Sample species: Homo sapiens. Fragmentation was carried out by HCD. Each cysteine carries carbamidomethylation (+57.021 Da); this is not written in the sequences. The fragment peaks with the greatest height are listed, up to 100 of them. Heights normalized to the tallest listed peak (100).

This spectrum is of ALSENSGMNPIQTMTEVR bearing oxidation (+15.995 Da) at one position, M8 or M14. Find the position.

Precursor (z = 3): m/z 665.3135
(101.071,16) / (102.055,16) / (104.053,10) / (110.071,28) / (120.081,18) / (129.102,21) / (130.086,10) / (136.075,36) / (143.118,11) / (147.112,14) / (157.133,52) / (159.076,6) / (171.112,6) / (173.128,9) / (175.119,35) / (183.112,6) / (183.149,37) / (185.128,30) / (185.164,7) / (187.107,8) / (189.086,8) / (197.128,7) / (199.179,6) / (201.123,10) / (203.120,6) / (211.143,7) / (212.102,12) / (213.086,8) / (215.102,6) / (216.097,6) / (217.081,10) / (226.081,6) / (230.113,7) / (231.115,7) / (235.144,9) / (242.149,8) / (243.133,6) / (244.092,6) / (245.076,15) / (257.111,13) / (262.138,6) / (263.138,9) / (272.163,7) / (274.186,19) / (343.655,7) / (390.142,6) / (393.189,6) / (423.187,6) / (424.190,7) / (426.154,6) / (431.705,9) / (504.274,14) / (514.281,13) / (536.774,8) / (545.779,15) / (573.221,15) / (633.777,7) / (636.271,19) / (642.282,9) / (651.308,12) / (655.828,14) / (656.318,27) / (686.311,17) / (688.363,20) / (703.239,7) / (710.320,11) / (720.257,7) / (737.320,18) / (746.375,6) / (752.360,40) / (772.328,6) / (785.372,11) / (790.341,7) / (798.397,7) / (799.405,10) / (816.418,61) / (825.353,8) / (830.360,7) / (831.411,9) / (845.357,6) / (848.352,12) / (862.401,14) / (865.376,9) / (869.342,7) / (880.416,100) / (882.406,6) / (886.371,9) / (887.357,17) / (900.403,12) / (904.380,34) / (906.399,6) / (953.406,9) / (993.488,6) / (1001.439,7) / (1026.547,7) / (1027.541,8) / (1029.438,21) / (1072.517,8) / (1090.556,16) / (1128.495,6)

y6 at 752.360, y7 at 880.416 and b9 at 904.380 will fit M14 but will not fit M8. Result: site M14, ALSENSGMNPIQTM[Oxidation]TEVR.

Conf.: 99%
Ion assignments:
- 101.071: Imm-Q
- 102.055: Imm-E
- 104.053: Imm-M
- 157.133: a2
- 175.119: y1
- 185.128: b2
- 272.163: b3
- 274.186: y2
- 390.142: internal-NSGM
- 431.705: y7-H2O++
- 504.274: y4
- 536.774: y9-H2O++
- 545.779: y9++
- 651.308: y5
- 688.363: y6-CH4SO
- 752.360: y6
- 772.328: b8-H2O
- 790.341: b8
- 816.418: y7-CH4SO
- 862.401: y7-H2O
- 880.416: y7
- 886.371: b9-H2O
- 887.357: b9-NH3
- 904.380: b9
- 993.488: y8
- 1001.439: b10
- 1090.556: y9